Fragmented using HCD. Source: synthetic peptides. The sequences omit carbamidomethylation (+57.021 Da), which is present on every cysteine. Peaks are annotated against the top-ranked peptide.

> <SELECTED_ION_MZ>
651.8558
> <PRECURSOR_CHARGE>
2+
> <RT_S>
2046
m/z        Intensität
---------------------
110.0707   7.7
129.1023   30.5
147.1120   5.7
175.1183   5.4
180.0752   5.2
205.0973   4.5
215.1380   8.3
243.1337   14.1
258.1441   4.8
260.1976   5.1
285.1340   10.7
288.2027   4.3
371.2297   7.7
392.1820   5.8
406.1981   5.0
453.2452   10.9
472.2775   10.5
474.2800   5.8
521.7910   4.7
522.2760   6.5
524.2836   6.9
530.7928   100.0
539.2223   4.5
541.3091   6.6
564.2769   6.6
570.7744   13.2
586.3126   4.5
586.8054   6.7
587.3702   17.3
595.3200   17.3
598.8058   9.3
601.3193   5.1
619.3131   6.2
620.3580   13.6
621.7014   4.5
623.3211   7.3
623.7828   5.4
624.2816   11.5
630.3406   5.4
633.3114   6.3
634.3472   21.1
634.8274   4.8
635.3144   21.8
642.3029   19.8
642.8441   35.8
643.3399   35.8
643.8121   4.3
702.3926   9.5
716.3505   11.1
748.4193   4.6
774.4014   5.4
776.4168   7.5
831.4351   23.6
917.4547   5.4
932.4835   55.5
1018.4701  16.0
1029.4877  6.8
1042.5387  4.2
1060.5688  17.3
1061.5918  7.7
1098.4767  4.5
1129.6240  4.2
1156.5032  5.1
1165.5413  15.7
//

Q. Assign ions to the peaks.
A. y(1) (175.1183), a(2) (215.1380), b(2) (243.1337), int EK (258.1441), y(2) (288.2027), b(3) (371.2297), b(4) (472.2775), y(3) (474.2800), y(8)-H2O 2+ (521.7910), y(8)-NH3 2+ (522.2760), y(8) 2+ (530.7928), y(9)-H2O 2+ (586.3126), y(9)-NH3 2+ (586.8054), y(4) (587.3702), y(9) 2+ (595.3200), b(5) (601.3193), prec-H2O 2+ (642.8441), prec-NH3 2+ (643.3399), y(5) (702.3926), b(6) (716.3505), y(6) (831.4351), y(7) (932.4835), y(8) (1060.5688)

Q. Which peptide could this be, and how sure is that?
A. LEKTEDLWLR
Estimated confidence: high, 99%

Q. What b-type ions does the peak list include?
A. b2, b3, b4, b5 and b6.

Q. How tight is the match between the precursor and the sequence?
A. The theoretical m/z is 651.8563, which gives an error of -0.7 ppm.